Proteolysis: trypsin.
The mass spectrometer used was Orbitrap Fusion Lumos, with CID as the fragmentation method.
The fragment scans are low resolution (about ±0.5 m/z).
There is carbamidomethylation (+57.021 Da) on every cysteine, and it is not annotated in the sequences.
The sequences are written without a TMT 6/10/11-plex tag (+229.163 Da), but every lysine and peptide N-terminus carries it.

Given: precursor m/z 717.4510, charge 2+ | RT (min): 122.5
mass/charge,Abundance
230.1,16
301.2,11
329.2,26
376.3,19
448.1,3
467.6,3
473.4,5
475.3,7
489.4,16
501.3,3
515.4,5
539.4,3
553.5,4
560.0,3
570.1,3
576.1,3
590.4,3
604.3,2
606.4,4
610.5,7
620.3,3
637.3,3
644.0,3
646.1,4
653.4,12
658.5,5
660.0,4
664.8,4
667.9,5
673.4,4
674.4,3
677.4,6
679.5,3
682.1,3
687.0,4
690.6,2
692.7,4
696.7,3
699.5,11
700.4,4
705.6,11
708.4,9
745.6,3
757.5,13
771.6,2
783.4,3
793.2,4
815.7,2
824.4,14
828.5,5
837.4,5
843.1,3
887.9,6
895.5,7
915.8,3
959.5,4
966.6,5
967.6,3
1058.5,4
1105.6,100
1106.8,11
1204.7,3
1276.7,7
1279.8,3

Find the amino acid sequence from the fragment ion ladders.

Taking the precursor at m/z 717.4510 with its charge of 2+, we get a neutral mass of 1432.887 Da.

The y series is read from the C-terminus and starts from water plus a proton (19.018):
y1 376.3: +357.3 = K(+229.16)
y2 475.3: +99.0 = V
y3 606.4: +131.1 = M
y4 677.4: +71.0 = A
y5 824.4: +147.0 = F
y6 895.5: +71.1 = A
y8 1105.6: +210.1 = a gap that fits L/I + P (order open)
What is left from the last y ion to MH+: 328.3 = V with the terminal +229.16

b-ion ladder, read starting at the N-terminus, from a single proton (1.007):
b1 329.2: +328.2 = V with the terminal +229.16
b3 539.4: +210.2 = a gap that fits L/I + P (order open)
b4 610.5: +71.1 = A
b5 757.5: +147.0 = F
b6 828.5: +71.0 = A
b7 959.5: +131.0 = M
Subtracting water and the last b ion from MH+: 456.4 = a gap that fits K(+229.16) + V (order open)

Result: V(210.2 Da)AFAMVK, incomplete where a mass is shown.

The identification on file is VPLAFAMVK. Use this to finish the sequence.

210.2: PL, 210.137 by calculation
Total: 1432.888 Da calculated, 1432.887 Da from the precursor.

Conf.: near certain, 99%
Annotated peaks:
a1	301.2
b1	329.2
y1	376.3
y2	475.3
b3	539.4
y8(2+)	553.5
y3	606.4
b4	610.5
y4	677.4
precursor-H2O(2+)	708.4
b5	757.5
y5	824.4
b6	828.5
y6	895.5
b7	959.5
y8	1105.6
y8 M+1	1106.8